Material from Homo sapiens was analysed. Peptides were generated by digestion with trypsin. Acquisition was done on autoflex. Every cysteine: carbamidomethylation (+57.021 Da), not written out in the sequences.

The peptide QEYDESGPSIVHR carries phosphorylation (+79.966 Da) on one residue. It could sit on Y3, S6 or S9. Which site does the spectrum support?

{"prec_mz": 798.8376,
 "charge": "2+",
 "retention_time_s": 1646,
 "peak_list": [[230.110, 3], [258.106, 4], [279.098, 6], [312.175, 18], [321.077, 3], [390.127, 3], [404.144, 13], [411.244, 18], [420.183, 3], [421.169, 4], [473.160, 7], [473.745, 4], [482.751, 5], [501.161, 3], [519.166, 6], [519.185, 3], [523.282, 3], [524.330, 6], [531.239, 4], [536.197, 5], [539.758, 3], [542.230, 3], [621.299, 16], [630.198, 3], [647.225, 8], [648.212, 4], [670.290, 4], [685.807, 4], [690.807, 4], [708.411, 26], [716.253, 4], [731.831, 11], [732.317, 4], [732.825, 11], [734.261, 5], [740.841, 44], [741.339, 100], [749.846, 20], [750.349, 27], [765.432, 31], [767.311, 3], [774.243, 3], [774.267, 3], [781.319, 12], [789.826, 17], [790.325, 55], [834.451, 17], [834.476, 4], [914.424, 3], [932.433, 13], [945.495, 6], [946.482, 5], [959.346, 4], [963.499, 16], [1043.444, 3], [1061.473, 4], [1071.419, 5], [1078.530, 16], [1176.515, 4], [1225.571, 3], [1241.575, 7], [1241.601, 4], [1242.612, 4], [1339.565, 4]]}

Compatible with y9^2 at 531.239, b4 at 536.197 and y8 at 932.433: S6. Not compatible: Y3. Checked against y6 at 708.411 and y7 at 765.432: S6 fits, no fit for S9. The modification is located at S6, i.e. QEYDES(ph)GPSIVHR.

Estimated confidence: 99%
Fragment assignments:
* 790.325 = parent-NH3^2
* 765.432 = y7
* 750.349 = parent-H3PO4^2 isotope
* 708.411 = y6
* 749.846 = parent-H3PO4^2
* 411.244 = y3
* 312.175 = y2
* 834.451 = y8-H3PO4
* 789.826 = parent-H2O^2
* 1078.530 = y10-H3PO4
* 621.299 = y11-H3PO4^2
* 963.499 = y9-H3PO4
* 932.433 = y8
* 404.144 = b3-NH3
* 647.225 = b5-H2O
* 279.098 = internal YD
* 524.330 = y4
* 519.166 = b4-NH3
* 536.197 = b4
* 734.261 = b6-H3PO4
* 1339.565 = y11
* 685.807 = y12-H3PO4^2
* 258.106 = b2
* 531.239 = y9^2
* 1242.612 = y11-H3PO4 isotope
* 670.290 = y11^2
* 648.212 = b5-NH3
* 1176.515 = y10
* 1061.473 = y9
* 1241.601 = y11-H3PO4
* 421.169 = b3
* 914.424 = y8-H2O
* 230.110 = a2
* 539.758 = y10-H3PO4^2